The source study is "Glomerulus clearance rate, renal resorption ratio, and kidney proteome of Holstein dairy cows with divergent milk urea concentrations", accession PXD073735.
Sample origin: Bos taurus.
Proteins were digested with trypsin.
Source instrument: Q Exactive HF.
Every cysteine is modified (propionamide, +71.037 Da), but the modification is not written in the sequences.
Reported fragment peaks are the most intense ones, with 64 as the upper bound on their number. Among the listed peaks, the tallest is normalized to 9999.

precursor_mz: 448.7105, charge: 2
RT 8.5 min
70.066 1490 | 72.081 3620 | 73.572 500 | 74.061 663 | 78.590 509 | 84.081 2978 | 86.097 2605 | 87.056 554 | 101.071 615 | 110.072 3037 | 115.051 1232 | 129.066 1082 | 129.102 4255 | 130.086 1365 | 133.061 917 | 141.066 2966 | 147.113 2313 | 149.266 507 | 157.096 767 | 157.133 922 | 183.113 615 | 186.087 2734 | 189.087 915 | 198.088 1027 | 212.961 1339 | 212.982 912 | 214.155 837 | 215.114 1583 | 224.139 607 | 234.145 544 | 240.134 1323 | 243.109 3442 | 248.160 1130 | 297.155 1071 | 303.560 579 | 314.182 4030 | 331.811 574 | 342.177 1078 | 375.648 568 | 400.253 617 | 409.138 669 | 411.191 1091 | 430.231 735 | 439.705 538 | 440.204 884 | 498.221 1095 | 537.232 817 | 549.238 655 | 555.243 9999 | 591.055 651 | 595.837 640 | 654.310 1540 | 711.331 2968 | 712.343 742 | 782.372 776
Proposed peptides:
#1 GGAGVGSM[+31.9898]TK: 0.90
Calculated mass: 895.4069 Da; Matched intensity: 64%; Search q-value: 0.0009; Neutral mass: 895.406 Da
Ion assignments: 72.081: imm. V, 74.061: imm. T, 84.081: imm. K-NH3, 87.056: a2, 101.071: int(GA-CO), 115.051: b2, 129.066: int(GA), 129.102: y1-H2O, 130.086: y1-NH3, 147.113: y1, 157.096: int(GV), 186.087: b3, 215.114: a4, 243.109: b4, 248.160: y2, 314.182: a5, 342.177: b5, 409.138: int(GSM[+31.9898]T), 411.191: y3, 439.705: precursor-H2O 2+, 498.221: y4, 537.232: y5-H2O, 555.243: y5, 654.310: y6, 711.331: y7, 782.372: y8